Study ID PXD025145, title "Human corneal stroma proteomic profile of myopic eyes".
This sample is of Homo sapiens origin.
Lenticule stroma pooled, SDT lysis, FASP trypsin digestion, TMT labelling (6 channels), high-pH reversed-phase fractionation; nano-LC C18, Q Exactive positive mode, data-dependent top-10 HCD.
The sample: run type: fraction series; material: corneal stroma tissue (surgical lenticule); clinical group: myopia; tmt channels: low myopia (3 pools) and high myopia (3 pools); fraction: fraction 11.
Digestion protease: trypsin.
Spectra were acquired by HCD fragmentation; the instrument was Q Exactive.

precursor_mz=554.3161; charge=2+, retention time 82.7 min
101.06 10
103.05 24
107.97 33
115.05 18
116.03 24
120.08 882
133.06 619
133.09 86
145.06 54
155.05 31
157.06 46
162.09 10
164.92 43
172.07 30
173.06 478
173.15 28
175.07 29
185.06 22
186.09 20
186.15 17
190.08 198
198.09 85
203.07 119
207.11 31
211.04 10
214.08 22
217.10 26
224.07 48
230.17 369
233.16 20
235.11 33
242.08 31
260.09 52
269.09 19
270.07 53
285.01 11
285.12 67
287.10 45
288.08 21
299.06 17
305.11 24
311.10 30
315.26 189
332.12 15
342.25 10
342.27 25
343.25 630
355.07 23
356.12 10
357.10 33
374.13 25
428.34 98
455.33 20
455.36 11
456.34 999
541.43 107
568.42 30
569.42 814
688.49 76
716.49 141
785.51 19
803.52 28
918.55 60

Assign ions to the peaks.
- y_1-H2O, 115.05
- y_1-NH3, 116.03
- immonium F, 120.08
- y_1, 133.06
- y_2-H2O, 172.07
- y_2-NH3, 173.06
- internal-SD-CO, 175.07
- internal-SD-H2O, 185.06
- y_2, 190.08
- internal-SD, 203.07
- internal-FS-CO, 207.11
- internal-FS-H2O, 217.10
- cleaved tag, 230.17
- internal-FS, 235.11
- internal-SDG-H2O, 242.08
- internal-SDG, 260.09
- y_3-H2O, 287.10
- y_3-NH3, 288.08
- y_3, 305.11
- a_1, 315.26
- b_1, 343.25
- y_4-H2O, 374.13
- a_2, 428.34
- b_2, 456.34
- a_3, 541.43
- b_3, 569.42
- a_4, 688.49
- b_4, 716.49
- b_5-H2O, 785.51
- b_5, 803.52
- b_6, 918.55

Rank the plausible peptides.
[+229.1629]-LLLFSDGN, secure

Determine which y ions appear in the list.
y1, y2 and y3.

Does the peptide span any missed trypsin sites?
None.